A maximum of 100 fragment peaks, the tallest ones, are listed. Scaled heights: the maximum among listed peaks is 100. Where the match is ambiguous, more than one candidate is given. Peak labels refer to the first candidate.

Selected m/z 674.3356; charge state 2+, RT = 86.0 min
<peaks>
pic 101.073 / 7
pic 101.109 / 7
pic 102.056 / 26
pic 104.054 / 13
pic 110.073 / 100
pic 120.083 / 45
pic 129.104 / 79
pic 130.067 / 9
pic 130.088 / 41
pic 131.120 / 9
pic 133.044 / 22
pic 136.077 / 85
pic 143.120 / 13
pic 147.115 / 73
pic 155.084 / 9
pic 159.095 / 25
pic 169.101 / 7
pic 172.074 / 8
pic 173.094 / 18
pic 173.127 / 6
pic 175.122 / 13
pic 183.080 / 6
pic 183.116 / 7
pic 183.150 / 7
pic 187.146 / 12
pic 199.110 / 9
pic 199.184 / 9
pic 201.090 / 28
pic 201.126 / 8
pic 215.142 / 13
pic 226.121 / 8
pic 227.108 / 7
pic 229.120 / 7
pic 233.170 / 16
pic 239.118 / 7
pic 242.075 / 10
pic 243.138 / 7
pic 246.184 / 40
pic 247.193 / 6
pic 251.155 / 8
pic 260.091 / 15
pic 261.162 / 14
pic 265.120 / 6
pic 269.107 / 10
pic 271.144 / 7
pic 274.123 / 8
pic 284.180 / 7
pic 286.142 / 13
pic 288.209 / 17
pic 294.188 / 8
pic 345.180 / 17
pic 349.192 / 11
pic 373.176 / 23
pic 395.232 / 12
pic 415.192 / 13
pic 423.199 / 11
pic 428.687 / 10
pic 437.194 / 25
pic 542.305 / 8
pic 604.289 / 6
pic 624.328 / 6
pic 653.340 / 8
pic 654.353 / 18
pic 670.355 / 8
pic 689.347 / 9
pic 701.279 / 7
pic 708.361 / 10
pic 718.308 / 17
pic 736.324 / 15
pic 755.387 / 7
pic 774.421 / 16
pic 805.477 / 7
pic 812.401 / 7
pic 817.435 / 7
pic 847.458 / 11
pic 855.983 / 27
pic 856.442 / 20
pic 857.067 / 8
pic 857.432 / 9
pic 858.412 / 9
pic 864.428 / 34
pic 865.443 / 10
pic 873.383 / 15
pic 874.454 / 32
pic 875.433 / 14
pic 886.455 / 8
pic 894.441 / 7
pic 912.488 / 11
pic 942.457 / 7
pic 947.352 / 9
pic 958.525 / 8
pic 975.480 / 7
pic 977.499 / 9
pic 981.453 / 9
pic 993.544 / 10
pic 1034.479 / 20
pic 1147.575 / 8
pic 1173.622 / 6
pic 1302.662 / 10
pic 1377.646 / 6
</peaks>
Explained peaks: y1-H2O+ at 129.104; y1+ at 147.115; imm(F) at 120.083; y1-NH3+ at 130.088; y7+ at 874.454; b2+ at 201.090; a1+ at 102.056; imm(C(cam)) at 133.044; y8+ at 1034.479; y7-H2O+ at 856.442; a2+ at 173.094; y3+ at 395.232; y7-NH3+ at 857.432; y5+ at 670.355; y4+ at 542.305; y2+ at 294.188; y9+ at 1147.575; y5-NH3+ at 653.340; imm(K) at 101.109; imm(Q) at 101.073; y6+ at 817.435; b2-H2O+ at 183.080
Rank 1: EALC[Carbamidomethyl]GFQFTFK
Estimated probability: 99%
Alternative assignments: none found
Intensity explained: 32%
Cleavages seen: 9 of 10
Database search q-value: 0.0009
From protein: DnaJ homolog subfamily A member 2 (DNAJA2, O60884)
Protein positions: 277-287
Organism: Homo sapiens
Precursor neutral mass: 1346.657 Da
Specificity: one end was not made by the enzyme
Stretches of unproven order: E1-A2

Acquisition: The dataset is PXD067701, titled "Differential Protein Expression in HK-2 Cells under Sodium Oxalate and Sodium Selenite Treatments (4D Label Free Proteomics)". The sample was sourced from Homo sapiens. Sample details: strain: HK-2; material: cells. Protease for the digest: trypsin. Mass spectrometer Q Exactive, fragmentation HCD.